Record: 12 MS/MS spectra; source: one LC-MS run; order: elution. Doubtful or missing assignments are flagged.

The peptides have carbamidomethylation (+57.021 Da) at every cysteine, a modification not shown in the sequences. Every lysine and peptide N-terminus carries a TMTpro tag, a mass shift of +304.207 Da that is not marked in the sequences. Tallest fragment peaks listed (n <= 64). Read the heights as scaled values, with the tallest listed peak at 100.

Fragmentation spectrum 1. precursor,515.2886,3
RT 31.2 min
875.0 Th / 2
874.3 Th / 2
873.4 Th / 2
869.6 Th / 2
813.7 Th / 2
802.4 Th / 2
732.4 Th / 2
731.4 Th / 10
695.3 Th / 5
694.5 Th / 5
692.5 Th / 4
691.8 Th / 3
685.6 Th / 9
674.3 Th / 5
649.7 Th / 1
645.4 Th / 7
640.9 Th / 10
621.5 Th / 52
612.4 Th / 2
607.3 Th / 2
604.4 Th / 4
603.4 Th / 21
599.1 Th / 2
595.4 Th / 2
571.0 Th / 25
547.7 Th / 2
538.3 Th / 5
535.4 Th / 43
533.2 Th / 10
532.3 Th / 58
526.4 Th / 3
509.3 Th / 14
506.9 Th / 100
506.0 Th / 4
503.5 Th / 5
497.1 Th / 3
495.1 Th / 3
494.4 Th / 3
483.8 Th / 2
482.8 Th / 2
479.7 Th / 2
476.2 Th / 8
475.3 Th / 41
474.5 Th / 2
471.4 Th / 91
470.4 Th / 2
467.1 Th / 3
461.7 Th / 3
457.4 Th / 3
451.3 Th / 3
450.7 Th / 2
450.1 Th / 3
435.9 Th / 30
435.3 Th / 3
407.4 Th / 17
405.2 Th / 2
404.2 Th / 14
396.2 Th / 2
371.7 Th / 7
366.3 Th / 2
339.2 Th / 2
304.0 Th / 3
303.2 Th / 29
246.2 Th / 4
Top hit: GIP[Oxidation]GPAGAAGATGAR
Chance of being right: 70%
Ions assigned:
| m/z | ion |
|---|---|
| 506.9 | b9^2 |
| 471.4 | b8^2 |
| 532.3 | y6 |
| 621.5 | b12^2 |
| 535.4 | y13^2 or b10^2 |
| 475.3 | y5 |
| 435.9 | b7^2 |
| 303.2 | y3 |
| 571.0 | b11^2 |
| 603.4 | y7 |
| 407.4 | b6^2 |
| 509.3 | prec-H2O^3 |
| 404.2 | y4 |
| 533.2 | y6 M+1 |
| 640.9 | b13-H2O^2 |
| 731.4 | y9 |
| 685.6 | b14^2 |
| 476.2 | y5 M+1 |
| 645.4 | b4 |
| 674.3 | y8 |
| 246.2 | y2 |
| 604.4 | y7 M+1 |
| 366.3 | y9^2 |
| 405.2 | y4 M+1 |
| 732.4 | y9 M+1 |
| 802.4 | y10 |

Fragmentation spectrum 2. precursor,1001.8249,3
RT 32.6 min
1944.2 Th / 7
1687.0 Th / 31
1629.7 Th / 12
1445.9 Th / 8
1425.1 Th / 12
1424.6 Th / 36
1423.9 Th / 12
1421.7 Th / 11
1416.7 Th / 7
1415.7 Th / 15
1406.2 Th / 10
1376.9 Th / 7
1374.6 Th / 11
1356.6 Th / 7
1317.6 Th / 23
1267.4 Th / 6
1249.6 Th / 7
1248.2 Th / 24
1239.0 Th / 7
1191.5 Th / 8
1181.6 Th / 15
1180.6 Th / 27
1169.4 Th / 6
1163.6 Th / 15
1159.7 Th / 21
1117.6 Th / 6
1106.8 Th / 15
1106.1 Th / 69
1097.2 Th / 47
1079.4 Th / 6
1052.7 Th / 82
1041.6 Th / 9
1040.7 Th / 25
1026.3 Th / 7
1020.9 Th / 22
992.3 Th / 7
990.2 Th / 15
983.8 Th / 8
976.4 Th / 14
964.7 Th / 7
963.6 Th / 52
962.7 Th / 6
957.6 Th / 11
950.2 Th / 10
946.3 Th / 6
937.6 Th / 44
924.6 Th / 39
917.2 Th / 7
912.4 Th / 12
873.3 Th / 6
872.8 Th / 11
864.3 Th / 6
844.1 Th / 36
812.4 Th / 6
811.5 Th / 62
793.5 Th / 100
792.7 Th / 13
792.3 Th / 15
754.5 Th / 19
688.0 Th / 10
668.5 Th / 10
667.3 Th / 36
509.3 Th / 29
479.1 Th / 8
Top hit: GFP[Oxidation]GNP[Oxidation]GPP[Oxidation]GSP[Oxidation]GAAGHQGAIGSP[Oxidation]GPAGPR
Chance of being right: 55%
Alternatives: GFP[Oxidation]GNP[Oxidation]GP[Oxidation]PGSP[Oxidation]GAAGHQGAIGSP[Oxidation]GPAGPR (confidence 10%)
These differ only in where the modification sits.
Ions assigned (first sequence):
| m/z | ion |
|---|---|
| 793.5 | b5 |
| 1052.7 | y12 |
| 1106.1 | y25^2 |
| 811.5 | y9 |
| 963.6 | b7 |
| 1097.2 | b21^2 |
| 924.6 | y10 |
| 844.1 | y19^2 or b16^2 |
| 667.3 | y7 |
| 1687.0 | y19 or b16 |
| 509.3 | b2 |
| 1180.6 | y13 |
| 1040.7 | b20^2 or y24-H2O^2 |
| 1248.2 | y28^2 |
| 1317.6 | b11 or y14 |
| 1020.9 | y23^2 |
| 754.5 | y8 |
| 1181.6 | y13 M+1 |
| 976.4 | b18^2 |
| 912.4 | b17^2 |
| 1629.7 | b15 |
| 1374.6 | y15 |
| 688.0 | y15^2 |
| 1406.2 | b29-H2O^2 |
| 1191.5 | y27^2 |
| 1445.9 | y16 |
| 964.7 | b7 M+1 |
| 1944.2 | y22 |
| 1356.6 | y15-H2O |
| 812.4 | y9 M+1 |
| 1169.4 | b23^2 |

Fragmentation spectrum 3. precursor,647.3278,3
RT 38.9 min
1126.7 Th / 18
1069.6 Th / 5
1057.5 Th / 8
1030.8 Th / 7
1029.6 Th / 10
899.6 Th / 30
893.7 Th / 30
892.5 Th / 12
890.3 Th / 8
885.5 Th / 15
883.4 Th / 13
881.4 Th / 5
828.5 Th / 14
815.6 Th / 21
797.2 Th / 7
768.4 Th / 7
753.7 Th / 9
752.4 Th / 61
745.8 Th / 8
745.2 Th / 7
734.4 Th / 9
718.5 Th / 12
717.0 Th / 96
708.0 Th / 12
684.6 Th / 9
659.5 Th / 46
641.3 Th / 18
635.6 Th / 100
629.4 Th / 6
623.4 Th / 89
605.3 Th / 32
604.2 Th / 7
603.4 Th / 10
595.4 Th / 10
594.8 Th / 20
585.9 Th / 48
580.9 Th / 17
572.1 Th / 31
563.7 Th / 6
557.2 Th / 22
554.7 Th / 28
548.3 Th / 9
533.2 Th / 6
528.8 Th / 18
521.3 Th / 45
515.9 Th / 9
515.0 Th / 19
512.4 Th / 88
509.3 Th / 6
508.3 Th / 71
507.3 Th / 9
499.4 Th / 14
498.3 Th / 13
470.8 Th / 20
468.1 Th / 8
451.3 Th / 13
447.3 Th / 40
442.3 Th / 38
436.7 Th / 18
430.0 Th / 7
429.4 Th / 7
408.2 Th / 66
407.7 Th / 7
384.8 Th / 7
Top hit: YHYN[Deamidated]GTFEDGK
Chance of being right: 99%
Modified residues: deamidation on N4 | Formula: C76[13C]14H128N16[15N]4O27 | Protein's organism: Mus musculus | Residues whose order the peaks leave open: Y1-H2
Ions assigned:
| m/z | ion |
|---|---|
| 717.0 | b9^2 |
| 623.4 | y3 |
| 512.4 | b6-H2O^2 |
| 508.3 | y2 |
| 752.4 | y4 |
| 585.9 | b7-H2O^2 |
| 659.5 | b8^2 |
| 521.3 | b6^2 |
| 442.3 | b4^2 |
| 605.3 | b2 |
| 899.6 | y5 |
| 594.8 | b7^2 |
| 470.8 | b5^2 |
| 641.3 | prec-H2O^3 |
| 883.4 | b4 |
| 451.3 | y1 |
| 708.0 | b9-H2O^2 |
| 734.4 | y4-H2O |
| 745.8 | b10^2 |
| 1057.5 | y7 |
| 768.4 | b3 |
| 384.8 | b3^2 |
| 509.3 | y2 M+1 |
| 881.4 | y5-H2O |

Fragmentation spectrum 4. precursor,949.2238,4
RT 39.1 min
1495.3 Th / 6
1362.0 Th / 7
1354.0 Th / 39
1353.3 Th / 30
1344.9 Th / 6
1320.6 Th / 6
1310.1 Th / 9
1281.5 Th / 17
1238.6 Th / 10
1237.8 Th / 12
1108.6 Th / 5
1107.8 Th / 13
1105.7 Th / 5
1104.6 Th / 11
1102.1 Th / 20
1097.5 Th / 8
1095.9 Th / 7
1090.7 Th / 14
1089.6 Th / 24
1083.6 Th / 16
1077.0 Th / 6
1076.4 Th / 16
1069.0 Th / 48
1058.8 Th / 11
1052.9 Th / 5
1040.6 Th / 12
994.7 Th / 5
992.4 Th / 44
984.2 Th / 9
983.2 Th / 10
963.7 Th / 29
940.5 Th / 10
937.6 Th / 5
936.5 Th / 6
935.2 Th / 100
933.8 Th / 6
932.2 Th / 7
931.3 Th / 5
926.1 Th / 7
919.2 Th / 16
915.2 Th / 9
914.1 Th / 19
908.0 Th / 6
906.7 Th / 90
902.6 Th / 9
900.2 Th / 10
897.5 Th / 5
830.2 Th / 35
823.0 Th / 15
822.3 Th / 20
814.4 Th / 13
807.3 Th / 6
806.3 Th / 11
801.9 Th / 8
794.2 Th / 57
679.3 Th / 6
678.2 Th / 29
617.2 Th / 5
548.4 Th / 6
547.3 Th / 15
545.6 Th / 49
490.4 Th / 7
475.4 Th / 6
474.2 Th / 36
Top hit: GGAGPP[Oxidation]GPEGGKGPAGP[Oxidation]PGPP[Oxidation]GASGSP[Oxidation]GLQGM[Oxidation]P[Oxidation]GER
Chance of being right: 35%
Alternatives: GGAGP[Oxidation]PGPEGGKGPAGPP[Oxidation]GPP[Oxidation]GASGSP[Oxidation]GLQGM[Oxidation]P[Oxidation]GER (confidence 35%)
These differ only in where the modification sits.
Ions assigned (first sequence):
| m/z | ion |
|---|---|
| 935.2 | b16^2 |
| 906.7 | y19^2 or b15^2 |
| 794.2 | b12^2 |
| 545.6 | y10^2 |
| 1069.0 | b19^2 |
| 992.4 | y21^2 |
| 474.2 | y4 |
| 1353.3 | b26^2 |
| 963.7 | y20^2 |
| 678.2 | y6 |
| 1089.6 | y10 |
| 822.3 | b13^2 |
| 1281.5 | b24^2 |
| 1076.4 | y23^2 |
| 547.3 | b4 |
| 1090.7 | y10 M+1 |
| 814.4 | b7 |
| 1237.8 | b23^2 |
| 1040.6 | b9 |
| 1104.6 | y24^2 |
| 806.3 | y7 |
| 1310.1 | b25^2 |
| 1097.5 | b10 |
| 490.4 | b3 |
| 548.4 | b4 M+1 |
| 679.3 | y6 M+1 |
| 807.3 | y7 M+1 |
| 617.2 | y12^2 |

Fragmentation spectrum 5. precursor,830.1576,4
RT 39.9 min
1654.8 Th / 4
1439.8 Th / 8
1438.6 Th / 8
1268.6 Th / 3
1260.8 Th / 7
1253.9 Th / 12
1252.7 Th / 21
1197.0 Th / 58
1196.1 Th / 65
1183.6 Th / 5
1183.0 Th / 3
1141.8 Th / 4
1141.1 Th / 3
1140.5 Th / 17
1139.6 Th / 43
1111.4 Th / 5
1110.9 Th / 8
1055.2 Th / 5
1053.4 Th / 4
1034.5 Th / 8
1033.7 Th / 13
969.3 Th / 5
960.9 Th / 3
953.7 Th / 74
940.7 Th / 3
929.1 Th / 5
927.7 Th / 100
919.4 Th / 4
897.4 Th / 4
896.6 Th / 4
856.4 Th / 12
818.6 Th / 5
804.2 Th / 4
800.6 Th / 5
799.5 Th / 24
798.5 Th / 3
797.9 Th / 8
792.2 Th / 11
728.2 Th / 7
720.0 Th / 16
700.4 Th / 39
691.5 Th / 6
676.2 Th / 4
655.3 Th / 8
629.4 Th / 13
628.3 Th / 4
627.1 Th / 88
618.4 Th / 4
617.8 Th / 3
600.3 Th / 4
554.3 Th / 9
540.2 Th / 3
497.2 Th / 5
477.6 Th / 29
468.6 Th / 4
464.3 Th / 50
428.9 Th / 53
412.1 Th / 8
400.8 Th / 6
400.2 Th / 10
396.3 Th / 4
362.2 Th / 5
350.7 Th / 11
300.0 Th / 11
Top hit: not identified

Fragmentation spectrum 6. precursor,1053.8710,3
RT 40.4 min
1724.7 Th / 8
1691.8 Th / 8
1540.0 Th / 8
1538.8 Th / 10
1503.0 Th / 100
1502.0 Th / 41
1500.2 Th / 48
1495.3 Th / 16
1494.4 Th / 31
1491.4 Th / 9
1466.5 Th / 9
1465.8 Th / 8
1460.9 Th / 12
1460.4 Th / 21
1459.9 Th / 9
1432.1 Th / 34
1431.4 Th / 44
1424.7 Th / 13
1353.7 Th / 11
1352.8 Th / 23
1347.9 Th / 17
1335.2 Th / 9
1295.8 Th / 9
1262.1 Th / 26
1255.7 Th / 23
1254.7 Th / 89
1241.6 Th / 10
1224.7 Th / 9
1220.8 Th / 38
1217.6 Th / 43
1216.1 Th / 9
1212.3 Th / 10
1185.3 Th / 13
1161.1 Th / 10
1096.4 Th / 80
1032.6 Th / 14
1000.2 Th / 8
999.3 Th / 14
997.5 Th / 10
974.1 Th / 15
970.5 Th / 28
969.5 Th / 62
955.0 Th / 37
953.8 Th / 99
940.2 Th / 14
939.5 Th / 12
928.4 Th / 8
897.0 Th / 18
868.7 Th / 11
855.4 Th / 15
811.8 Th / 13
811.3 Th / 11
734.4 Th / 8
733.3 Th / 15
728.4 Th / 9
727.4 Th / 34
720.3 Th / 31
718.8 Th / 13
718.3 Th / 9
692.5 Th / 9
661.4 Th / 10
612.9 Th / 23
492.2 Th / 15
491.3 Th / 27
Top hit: GETGAP[Oxidation]GLKGENGLP[Oxidation]GDNGAP[Oxidation]GPMGPR
Chance of being right: 30%
Ions assigned:
| m/z | ion |
|---|---|
| 953.8 | b14^2 |
| 1254.7 | y13 |
| 1096.4 | b17^2 |
| 969.5 | y10 |
| 1217.6 | b20^2 |
| 1220.8 | y22^2 |
| 727.4 | y7 |
| 720.3 | b5 |
| 970.5 | y10 M+1 |
| 491.3 | b2 |
| 1255.7 | y13 M+1 |
| 897.0 | b13^2 |
| 855.4 | y9 |
| 1424.7 | y15 |
| 868.7 | b12^2 |
| 1538.8 | y16 |
| 692.5 | a5 |
| 1335.2 | y25^2 |
| 728.4 | y7 M+1 |
| 1724.7 | y18 |
| 1540.0 | y16 M+1 |

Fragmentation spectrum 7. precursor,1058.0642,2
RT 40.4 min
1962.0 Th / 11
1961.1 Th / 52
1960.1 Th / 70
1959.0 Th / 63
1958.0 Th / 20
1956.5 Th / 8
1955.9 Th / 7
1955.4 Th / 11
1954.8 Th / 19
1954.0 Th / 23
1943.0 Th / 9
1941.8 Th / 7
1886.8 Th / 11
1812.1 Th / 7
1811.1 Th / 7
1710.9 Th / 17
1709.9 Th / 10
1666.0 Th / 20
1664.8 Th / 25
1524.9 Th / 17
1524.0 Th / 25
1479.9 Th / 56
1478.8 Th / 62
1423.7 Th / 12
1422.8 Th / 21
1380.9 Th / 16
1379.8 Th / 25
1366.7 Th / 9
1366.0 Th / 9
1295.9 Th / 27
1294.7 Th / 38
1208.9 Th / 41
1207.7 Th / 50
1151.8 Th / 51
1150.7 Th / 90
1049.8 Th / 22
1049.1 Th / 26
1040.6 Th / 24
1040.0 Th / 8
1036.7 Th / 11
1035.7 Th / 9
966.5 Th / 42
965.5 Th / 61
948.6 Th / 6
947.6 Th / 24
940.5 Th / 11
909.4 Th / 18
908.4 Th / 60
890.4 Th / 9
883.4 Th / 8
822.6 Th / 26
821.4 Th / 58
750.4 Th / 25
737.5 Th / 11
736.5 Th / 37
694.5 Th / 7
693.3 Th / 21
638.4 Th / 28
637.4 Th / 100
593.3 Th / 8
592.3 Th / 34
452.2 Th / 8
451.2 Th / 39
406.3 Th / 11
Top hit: TGETGASGPP[Oxidation]GFVGEK
Chance of being right: 70%
Ions assigned:
| m/z | ion |
|---|---|
| 637.4 | y3 |
| 1150.7 | y8 |
| 1478.8 | b13 |
| 965.5 | b8 |
| 908.4 | b7 |
| 821.4 | b6 |
| 1479.9 | b13 M+1 |
| 1151.8 | y8 M+1 |
| 1207.7 | y9 |
| 966.5 | b8 M+1 |
| 1208.9 | y9 M+1 |
| 451.2 | y1 |
| 1294.7 | y10 |
| 736.5 | y4 |
| 592.3 | b3 |
| 638.4 | y3 M+1 |
| 822.6 | b6 M+1 |
| 1049.1 | prec-H2O^2 |
| 1664.8 | b15 |
| 1379.8 | b12 |
| 1524.0 | y13 |
| 750.4 | b5 |
| 947.6 | b8-H2O |
| 693.3 | b4 |
| 1422.8 | y12 |
| 1666.0 | b15 M+1 |
| 909.4 | b7 M+1 |
| 1524.9 | y13 M+1 |
| 1380.9 | b12 M+1 |
| 1423.7 | y12 M+1 |
| 406.3 | b1 |
| 1036.7 | y7-NH3 |
| 737.5 | y4 M+1 |
| 940.5 | y6 |
| 1709.9 | y15 |
| 890.4 | b7-H2O |
| 452.2 | y1 M+1 |
| 883.4 | y5 |
| 593.3 | b3 M+1 |
| 694.5 | b4 M+1 |
| 948.6 | b8-H2O M+1 |

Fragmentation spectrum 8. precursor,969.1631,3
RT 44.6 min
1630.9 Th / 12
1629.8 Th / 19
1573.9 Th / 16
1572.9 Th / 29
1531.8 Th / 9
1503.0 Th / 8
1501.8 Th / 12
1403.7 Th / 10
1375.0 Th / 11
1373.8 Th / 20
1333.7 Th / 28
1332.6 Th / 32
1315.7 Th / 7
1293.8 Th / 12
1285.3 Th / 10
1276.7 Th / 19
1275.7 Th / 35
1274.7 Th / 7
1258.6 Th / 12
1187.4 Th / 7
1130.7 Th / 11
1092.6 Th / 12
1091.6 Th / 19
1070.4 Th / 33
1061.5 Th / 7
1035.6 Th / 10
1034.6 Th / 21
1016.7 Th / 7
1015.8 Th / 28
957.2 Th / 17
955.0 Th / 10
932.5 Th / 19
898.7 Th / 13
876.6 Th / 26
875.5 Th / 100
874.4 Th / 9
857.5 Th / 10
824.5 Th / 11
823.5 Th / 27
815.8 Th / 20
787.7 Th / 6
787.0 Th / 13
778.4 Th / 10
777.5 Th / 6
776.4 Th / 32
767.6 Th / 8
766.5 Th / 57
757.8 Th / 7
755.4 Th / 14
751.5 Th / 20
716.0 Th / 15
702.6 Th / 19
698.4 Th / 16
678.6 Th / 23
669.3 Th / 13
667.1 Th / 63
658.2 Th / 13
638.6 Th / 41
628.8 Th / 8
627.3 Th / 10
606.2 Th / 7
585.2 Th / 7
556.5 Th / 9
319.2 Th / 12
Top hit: GEN[Deamidated]GIVGPTGSVGAAGPSGPNGPPGPVGSR picked at isotope +1
Chance of being right: 90%
Modified residues: deamidation on N3 | Formula: C117[13C]7H199N35[15N]2O43 | Protein's organism: Mus musculus | Residues whose order the peaks leave open: G1-N3, G4-I5, P8-T9, G10-S11, P17-S18, P20-N21, P24-V27, G28-R30
Ions assigned:
| m/z | ion |
|---|---|
| 875.5 | b6 |
| 667.1 | y15^2 |
| 766.5 | y8 or y18^2 |
| 638.6 | y14^2 |
| 1275.7 | y14 |
| 1070.4 | b22^2 |
| 776.4 | b5 |
| 1332.6 | y15 |
| 1572.9 | b15 |
| 1015.8 | y24^2 |
| 1333.7 | y15 M+1 |
| 823.5 | y9 |
| 876.6 | b6 M+1 |
| 1034.6 | y11 |
| 751.5 | b14^2 |
| 1373.8 | b12 |
| 815.8 | b16^2 or y19^2 |
| 702.6 | y16^2 |
| 1276.7 | y14 M+1 |
| 1091.6 | y12 |
| 1629.8 | b16 |
| 932.5 | b7 |
| 1573.9 | b15 M+1 |
| 716.0 | b13^2 |
| 898.7 | b18-H2O^2 |
| 787.0 | b15^2 |
| 669.3 | y7 |
| 1293.8 | b27^2 |
| 319.2 | y3 |
| 1092.6 | y12 M+1 |
| 1501.8 | b14 |
| 1258.6 | y14-NH3 |
| 1375.0 | b12 M+1 |
| 824.5 | y9 M+1 |
| 1130.7 | b9 |
| 1403.7 | y16 |
| 857.5 | b6-H2O |
| 1035.6 | y11 M+1 |
| 1531.8 | y18 |
| 1315.7 | y15-NH3 |
| 606.2 | b3 |
| 1274.7 | b11 |
| 777.5 | b5 M+1 |

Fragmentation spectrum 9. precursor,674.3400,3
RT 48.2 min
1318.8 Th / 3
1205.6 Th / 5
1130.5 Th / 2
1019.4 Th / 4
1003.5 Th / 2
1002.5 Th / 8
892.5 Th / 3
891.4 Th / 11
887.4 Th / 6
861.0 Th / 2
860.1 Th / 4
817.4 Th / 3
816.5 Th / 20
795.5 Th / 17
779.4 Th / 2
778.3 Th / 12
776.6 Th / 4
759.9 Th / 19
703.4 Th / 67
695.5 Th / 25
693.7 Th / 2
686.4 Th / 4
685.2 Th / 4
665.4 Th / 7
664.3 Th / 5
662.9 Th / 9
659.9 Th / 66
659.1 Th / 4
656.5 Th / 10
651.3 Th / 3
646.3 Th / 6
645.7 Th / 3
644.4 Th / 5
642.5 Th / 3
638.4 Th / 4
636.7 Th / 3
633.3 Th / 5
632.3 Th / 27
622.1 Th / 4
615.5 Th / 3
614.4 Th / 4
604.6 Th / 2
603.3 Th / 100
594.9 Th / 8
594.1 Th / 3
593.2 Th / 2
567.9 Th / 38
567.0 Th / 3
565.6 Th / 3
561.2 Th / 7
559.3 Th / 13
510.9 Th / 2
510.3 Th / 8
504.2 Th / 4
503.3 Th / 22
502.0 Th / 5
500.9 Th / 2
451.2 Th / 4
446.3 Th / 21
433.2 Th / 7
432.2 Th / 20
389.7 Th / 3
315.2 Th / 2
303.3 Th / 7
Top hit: QCANLQN[Deamidated]AIAEAEQR
Chance of being right: 98%
Modified residues: deamidation on N7 | Formula: C76[13C]7H138N24[15N]2O30S | Protein's organism: Mus musculus | Residues whose order the peaks leave open: Q1-C2, Q14-R15
Ions assigned:
| m/z | ion |
|---|---|
| 603.3 | b8^2 |
| 703.4 | y6 |
| 659.9 | b9^2 |
| 567.9 | b7^2 |
| 632.3 | y5 |
| 695.5 | b10^2 |
| 503.3 | y4 |
| 446.3 | b5^2 |
| 432.2 | y3 |
| 816.5 | y7 |
| 759.9 | b11^2 |
| 795.5 | b12^2 |
| 778.3 | b4 |
| 891.4 | b5 |
| 1002.5 | y9 |
| 510.3 | b6^2 |
| 303.3 | y2 |
| 887.4 | y8 |
| 646.3 | b3-H2O |
| 1205.6 | b8 |
| 502.0 | y9^2 |
| 633.3 | y5 M+1 |
| 664.3 | b3 |
| 860.1 | b13^2 |
| 685.2 | y6-H2O |
| 504.2 | y4 M+1 |
| 1019.4 | b6 |
| 892.5 | b5 M+1 |
| 817.4 | y7 M+1 |
| 1318.8 | b9 |
| 1130.5 | y10 |
| 779.4 | b4 M+1 |
| 593.2 | b2 |
| 1003.5 | y9 M+1 |

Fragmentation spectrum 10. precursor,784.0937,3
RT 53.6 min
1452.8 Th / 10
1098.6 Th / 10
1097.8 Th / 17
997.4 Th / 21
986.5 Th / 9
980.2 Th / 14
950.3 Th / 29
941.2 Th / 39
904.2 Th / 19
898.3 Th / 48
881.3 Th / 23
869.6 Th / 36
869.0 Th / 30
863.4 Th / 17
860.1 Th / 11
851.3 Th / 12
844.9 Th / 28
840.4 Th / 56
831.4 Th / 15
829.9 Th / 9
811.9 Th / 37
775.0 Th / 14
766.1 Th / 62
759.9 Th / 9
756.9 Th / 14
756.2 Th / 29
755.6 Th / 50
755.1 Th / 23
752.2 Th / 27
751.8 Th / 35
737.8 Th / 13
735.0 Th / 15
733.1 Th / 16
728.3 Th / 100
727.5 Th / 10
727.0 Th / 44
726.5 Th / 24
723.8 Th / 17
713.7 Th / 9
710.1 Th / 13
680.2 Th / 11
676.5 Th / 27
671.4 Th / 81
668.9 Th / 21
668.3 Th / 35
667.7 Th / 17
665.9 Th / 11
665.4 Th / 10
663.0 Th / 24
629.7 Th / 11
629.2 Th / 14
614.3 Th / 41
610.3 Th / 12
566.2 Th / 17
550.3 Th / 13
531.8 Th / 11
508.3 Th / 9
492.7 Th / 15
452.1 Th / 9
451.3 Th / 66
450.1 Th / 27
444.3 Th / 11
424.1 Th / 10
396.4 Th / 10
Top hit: GGSGGGGFGSQSLVGLGGYK
Chance of being right: 90%
Modified residues: only the fixed ones | Formula: C91[13C]14H166N24[15N]4O32 | Protein's organism: Mus musculus | Residues whose order the peaks leave open: G1-F8, G9-V14
Ions assigned:
| m/z | ion |
|---|---|
| 728.3 | y4 |
| 671.4 | y3 |
| 451.3 | y1 |
| 840.4 | b17^2 |
| 755.6 | b15^2 |
| 898.3 | y6 |
| 727.0 | b14^2 |
| 614.3 | y2 |
| 811.9 | b16^2 |
| 668.3 | b13-H2O^2 |
| 869.0 | b18^2 |
| 881.3 | b8 |
| 997.4 | y7 or a10 |
| 863.4 | b8-H2O |
| 831.4 | b17-H2O^2 |
| 860.1 | b18-H2O^2 |
| 1452.8 | b14 or y12-NH3 |
| 452.1 | y1 M+1 |

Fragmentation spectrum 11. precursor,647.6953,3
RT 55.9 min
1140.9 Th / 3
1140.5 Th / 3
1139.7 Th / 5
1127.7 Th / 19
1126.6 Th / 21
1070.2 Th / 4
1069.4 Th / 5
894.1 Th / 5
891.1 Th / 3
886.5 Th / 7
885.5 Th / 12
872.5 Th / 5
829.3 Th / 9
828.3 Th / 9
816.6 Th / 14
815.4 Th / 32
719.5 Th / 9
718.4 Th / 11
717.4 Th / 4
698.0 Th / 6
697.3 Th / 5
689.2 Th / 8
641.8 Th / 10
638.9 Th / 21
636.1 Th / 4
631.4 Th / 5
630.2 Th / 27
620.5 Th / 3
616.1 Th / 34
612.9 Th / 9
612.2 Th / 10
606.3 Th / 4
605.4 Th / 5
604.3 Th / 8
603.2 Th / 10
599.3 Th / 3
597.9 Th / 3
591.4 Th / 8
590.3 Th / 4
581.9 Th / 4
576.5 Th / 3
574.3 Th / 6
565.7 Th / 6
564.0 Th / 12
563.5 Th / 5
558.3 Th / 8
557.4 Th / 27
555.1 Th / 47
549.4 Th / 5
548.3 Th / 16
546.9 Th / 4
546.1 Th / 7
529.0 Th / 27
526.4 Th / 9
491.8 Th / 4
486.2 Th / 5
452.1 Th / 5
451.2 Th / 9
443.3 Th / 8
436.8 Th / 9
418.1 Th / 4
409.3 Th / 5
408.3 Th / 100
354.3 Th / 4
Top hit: GPSGPQGPSGPP[Oxidation]GPK
Chance of being right: 75%
Ions assigned:
| m/z | ion |
|---|---|
| 408.3 | y5^2 |
| 815.4 | y5 |
| 557.4 | y9^2 |
| 529.0 | y8^2 |
| 1126.6 | b10 |
| 548.3 | y2 |
| 816.6 | y5 M+1 |
| 564.0 | b10^2 |
| 885.5 | b7 |
| 718.4 | y4 |
| 603.2 | b4 |
| 641.8 | prec-H2O^3 |
| 612.2 | b11^2 or y10-H2O^2 |
| 436.8 | y6^2 |
| 526.4 | b9-H2O^2 |
| 451.2 | y1 |
| 828.3 | b6 |
| 443.3 | b7^2 |
| 886.5 | b7 M+1 |
| 872.5 | y6 |
| 1069.4 | b9 |
| 697.3 | b13^2 |
| 549.4 | y2 M+1 |
| 1070.2 | b9 M+1 |
| 491.8 | b8^2 |

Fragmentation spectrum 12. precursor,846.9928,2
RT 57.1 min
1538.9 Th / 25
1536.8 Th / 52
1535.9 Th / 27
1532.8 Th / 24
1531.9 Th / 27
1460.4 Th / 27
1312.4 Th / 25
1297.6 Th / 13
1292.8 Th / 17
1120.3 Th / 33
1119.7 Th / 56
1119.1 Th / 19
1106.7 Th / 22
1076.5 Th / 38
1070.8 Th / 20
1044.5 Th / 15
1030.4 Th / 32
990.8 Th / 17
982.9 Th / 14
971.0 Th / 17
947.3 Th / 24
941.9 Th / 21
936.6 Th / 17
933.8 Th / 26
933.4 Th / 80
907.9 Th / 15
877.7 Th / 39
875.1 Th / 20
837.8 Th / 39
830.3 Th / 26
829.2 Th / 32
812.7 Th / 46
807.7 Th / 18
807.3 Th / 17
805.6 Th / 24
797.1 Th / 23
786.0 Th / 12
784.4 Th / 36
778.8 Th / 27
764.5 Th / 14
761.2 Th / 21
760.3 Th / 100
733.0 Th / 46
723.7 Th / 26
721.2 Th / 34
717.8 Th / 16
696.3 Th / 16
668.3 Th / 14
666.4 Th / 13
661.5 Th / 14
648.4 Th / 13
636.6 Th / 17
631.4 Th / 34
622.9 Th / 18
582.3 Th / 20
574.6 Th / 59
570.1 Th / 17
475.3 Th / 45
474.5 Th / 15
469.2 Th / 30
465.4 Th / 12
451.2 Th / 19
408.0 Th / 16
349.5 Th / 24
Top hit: GLVGEP[Oxidation]GPAGSK
Chance of being right: 50%
Ions assigned:
| m/z | ion |
|---|---|
| 760.3 | b5 |
| 933.4 | y7 |
| 574.6 | b3 |
| 1119.7 | y9 |
| 475.3 | b2 |
| 837.8 | prec-H2O^2 |
| 631.4 | b4 |
| 761.2 | b5 M+1 |
| 451.2 | y1 |
| 1044.5 | y8-H2O |
| 648.4 | y4-H2O |
| 666.4 | y4 |

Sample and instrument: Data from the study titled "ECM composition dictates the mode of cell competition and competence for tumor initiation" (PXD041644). The analysed material came from Mus musculus. The sample: material: dermis. Peptides were produced with trypsin as the protease. Peptides were fragmented with CID and the spectra were recorded on Orbitrap Fusion Lumos. Fragment m/z values are accurate only to about 0.5.